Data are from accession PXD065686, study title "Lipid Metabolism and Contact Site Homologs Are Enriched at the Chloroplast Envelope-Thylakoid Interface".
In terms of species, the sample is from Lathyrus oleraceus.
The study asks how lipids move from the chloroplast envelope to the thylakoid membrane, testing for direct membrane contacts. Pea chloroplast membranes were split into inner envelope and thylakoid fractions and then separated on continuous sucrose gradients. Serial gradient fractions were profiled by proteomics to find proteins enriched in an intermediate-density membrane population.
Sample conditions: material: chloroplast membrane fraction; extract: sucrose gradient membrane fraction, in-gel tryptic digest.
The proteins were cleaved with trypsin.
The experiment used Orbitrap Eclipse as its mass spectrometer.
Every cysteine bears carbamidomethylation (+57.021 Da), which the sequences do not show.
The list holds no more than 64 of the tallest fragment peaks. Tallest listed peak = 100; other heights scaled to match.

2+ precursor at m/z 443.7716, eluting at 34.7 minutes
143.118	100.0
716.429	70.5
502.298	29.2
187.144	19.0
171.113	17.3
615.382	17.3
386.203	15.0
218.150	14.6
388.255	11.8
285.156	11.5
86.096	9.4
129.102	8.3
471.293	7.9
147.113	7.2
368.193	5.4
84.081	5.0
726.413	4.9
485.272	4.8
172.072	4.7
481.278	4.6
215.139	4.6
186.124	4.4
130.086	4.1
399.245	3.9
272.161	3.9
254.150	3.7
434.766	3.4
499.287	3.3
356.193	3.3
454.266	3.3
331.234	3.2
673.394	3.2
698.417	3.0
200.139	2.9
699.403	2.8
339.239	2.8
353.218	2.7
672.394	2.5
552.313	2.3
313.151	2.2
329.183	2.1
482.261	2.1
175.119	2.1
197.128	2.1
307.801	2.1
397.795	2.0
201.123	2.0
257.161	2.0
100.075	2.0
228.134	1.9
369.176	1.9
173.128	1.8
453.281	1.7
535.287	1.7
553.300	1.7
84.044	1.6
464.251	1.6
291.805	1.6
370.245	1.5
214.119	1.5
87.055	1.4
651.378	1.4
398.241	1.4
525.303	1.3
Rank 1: AVTLNGIAK
P(correct): 99%
PTMs: none; Monoisotopic mass: 885.5284 Da; Precursor error: +0.3 ppm; Explained intensity: 87%; Backbone bonds with an ion: 7 of 8; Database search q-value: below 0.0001; Protein: Chloroplast stem-loop binding protein of 41 kDa a (KIW84_061687, A0A9D4W580); Protein positions: 300-308; Taxon: Pisum sativum; Stretches of unproven order: A1-V2
Labelled peaks:
143.118	100.0 a2
716.429	70.5 y7
502.298	29.2 y5
187.144	19.0 int TL-CO
171.113	17.3 b2
615.382	17.3 y6
386.203	15.0 int TLNG
218.150	14.6 y2
388.255	11.8 y4
285.156	11.5 int LNG
86.096	9.4 Imm-L/I
129.102	8.3 y1-H2O
471.293	7.9 a5
147.113	7.2 y1
368.193	5.4 unassigned
84.081	5.0 Imm-K-NH3
726.413	4.9 unassigned
485.272	4.8 y5-NH3
172.072	4.7 int NG
481.278	4.6 b5-H2O
215.139	4.6 int TL
186.124	4.4 unassigned
130.086	4.1 y1-NH3
399.245	3.9 y8-H2O(2+)
272.161	3.9 b3
254.150	3.7 b3-H2O
434.766	3.4 precursor-H2O(2+)
499.287	3.3 b5
356.193	3.3 int NGIA
454.266	3.3 unassigned
331.234	3.2 y3
673.394	3.2 unassigned
698.417	3.0 y7-H2O
200.139	2.9 y2-H2O
699.403	2.8 y7-NH3
339.239	2.8 unassigned
353.218	2.7 unassigned
672.394	2.5 unassigned
552.313	2.3 unassigned
313.151	2.2 unassigned
329.183	2.1 int TLN
482.261	2.1 b5-NH3
175.119	2.1 unassigned
197.128	2.1 int TL-H2O
307.801	2.1 unassigned
397.795	2.0 unassigned
201.123	2.0 y2-NH3
257.161	2.0 unassigned
100.075	2.0 unassigned
228.134	1.9 int LN
369.176	1.9 unassigned
173.128	1.8 unassigned
453.281	1.7 unassigned
535.287	1.7 unassigned
553.300	1.7 unassigned
84.044	1.6 unassigned
464.251	1.6 unassigned
291.805	1.6 unassigned
370.245	1.5 y4-H2O
214.119	1.5 unassigned
87.055	1.4 Imm-N
651.378	1.4 b7-H2O
398.241	1.4 int LNGI
525.303	1.3 unassigned